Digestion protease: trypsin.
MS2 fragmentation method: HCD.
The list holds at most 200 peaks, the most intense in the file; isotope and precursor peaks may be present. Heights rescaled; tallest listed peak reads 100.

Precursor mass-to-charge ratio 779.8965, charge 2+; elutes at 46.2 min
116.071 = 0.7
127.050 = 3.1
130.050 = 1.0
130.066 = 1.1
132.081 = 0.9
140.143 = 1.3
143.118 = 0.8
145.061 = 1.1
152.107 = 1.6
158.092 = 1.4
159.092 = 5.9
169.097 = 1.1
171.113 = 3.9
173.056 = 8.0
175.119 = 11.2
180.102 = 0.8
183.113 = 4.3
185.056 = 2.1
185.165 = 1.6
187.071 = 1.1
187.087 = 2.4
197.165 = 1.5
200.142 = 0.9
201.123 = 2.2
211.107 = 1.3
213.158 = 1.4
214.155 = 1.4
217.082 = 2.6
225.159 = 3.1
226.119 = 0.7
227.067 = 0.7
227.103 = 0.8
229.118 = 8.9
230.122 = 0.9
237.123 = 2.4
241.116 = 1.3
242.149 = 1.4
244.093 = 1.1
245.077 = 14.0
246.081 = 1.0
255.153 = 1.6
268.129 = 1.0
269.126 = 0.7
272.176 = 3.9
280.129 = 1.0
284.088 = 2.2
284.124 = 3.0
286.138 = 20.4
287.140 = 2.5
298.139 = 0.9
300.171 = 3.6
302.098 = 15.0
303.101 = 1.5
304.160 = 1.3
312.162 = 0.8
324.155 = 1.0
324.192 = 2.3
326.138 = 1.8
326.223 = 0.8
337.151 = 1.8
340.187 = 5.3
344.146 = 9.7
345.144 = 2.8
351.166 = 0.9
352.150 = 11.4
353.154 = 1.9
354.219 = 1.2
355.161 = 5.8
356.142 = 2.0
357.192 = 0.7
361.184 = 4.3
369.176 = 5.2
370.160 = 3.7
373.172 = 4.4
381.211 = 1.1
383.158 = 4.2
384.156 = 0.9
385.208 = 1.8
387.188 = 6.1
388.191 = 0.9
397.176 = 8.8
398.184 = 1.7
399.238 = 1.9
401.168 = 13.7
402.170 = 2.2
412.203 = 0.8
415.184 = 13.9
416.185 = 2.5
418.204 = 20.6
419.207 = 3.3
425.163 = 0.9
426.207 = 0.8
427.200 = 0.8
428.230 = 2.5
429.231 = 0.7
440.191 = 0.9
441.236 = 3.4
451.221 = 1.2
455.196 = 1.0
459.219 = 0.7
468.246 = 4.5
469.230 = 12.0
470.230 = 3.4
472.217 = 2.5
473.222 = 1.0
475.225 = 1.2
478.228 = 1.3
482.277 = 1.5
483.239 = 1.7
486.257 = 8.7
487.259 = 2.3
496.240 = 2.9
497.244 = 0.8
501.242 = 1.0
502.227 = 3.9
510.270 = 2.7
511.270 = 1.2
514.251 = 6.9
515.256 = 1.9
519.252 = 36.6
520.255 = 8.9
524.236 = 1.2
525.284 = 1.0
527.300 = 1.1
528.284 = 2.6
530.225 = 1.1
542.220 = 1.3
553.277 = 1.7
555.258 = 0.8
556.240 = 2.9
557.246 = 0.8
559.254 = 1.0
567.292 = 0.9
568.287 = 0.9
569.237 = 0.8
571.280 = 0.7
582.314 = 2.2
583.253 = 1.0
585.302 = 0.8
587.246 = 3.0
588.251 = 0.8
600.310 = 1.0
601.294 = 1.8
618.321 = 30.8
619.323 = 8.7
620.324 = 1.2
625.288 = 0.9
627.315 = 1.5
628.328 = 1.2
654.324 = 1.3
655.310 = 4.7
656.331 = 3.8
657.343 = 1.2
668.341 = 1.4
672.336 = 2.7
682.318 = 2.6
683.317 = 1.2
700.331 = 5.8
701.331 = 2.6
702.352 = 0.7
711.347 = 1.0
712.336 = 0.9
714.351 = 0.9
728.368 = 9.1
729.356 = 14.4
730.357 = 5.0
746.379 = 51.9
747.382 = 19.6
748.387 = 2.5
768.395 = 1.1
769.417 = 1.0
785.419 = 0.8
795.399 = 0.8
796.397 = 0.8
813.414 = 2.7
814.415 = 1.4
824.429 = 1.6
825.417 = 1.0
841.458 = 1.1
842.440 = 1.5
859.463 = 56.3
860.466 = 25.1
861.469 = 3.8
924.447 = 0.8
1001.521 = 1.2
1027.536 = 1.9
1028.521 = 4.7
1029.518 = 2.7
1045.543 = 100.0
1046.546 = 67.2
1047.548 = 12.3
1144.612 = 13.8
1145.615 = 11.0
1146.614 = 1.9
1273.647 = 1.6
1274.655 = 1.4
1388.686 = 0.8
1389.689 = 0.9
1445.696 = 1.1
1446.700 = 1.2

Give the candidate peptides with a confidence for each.
LGDEVWLQVTGGER
Match probability: 0.99

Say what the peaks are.
1045.54 y9, 1046.55 y9+i, 859.46 y8, 746.38 y7, 519.25 y5, 618.32 y6, 860.47 y8+i, 418.20 y4, 286.14 b3, 747.38 y7+i, 302.10 int. GDE, 729.36 y7-NH3, 245.08 int. DE, 415.18 b4, 1144.61 y10, 401.17 int. GDEV, 1047.55 y9+2i, 175.12 y1, 1145.62 y10+i, 344.15 int. DEV, 728.37 y7-H2O, 229.12 int. EV, 520.26 y5+i, 397.18 b4-H2O, 619.32 y6+i, 486.26 a5, 173.06 int. GD, 514.25 b5, 387.19 a4, 159.09 imm(W), 700.33 b6, 730.36 y7-NH3+i, 1028.52 y9-NH3, 183.11 int. VT-H2O, 361.18 y3, 272.18 int. WL-CO, 502.23 y5-NH3, 171.11 b2, 861.47 y8+2i, 300.17 int. WL, 419.21 y4+i, 496.24 b5-H2O, 345.14 int. TGGE, 813.41 b7, 1029.52 y9-NH3+i, 672.34 a6, 701.33 b6+i, 682.32 b6-H2O, 217.08 int. DE-CO, 528.28 int. EVWL, 416.19 b4+i, 428.23 int. WLQ, 748.39 y7+2i, 287.14 b3+i, 487.26 a5+i, 201.12 int. VT, 402.17 int. GDEV+i, 284.09 int. GDE-H2O, 515.26 b5+i, 399.24 int. VWL, 1027.54 y9-H2O, 1146.61 y10+2i, 601.29 y6-NH3, 1273.65 y11, 303.10 int. GDE+i, 842.44 y8-NH3, 214.16 int. LQ-CO, 158.09 y1-NH3, 242.15 int. LQ, 1274.66 y11+i, 814.42 b7+i, 211.11 int. EV-H2O, 304.16 y2, 683.32 b6-H2O+i, 628.33 y11-H2O²⁺, 1446.70 y13+i, 620.32 y6+2i, 841.46 y8-H2O, 527.30 int. VWLQ, 530.23 int. DEVW, 244.09 int. GGE, 1445.70 y13, 145.06 int. GD-CO, 187.07 int. GE, 268.13 b3-H2O, 600.31 y6-H2O, 501.24 y5-H2O, 246.08 int. DE+i, 1389.69 y12+i, 388.19 a4+i, 230.12 int. EV+i, 714.35 y13-H2O²⁺, 1388.69 y12, 143.12 a2, 785.42 a7, 497.24 b5-H2O+i, 795.40 b7-H2O, 924.45 b8-NH3, 796.40 b7-H2O+i, 227.07 int. DE-H2O, 429.23 int. WLQ+i

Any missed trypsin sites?
The peptide contains none.

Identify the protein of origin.
Complement C1q and tumor necrosis factor-related protein 9A (C1QTNF9, P0C862), residues 297 to 310.

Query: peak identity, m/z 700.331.
m/z 700.331 is b6: the first 6 residues (LGDEVW), charge 1+.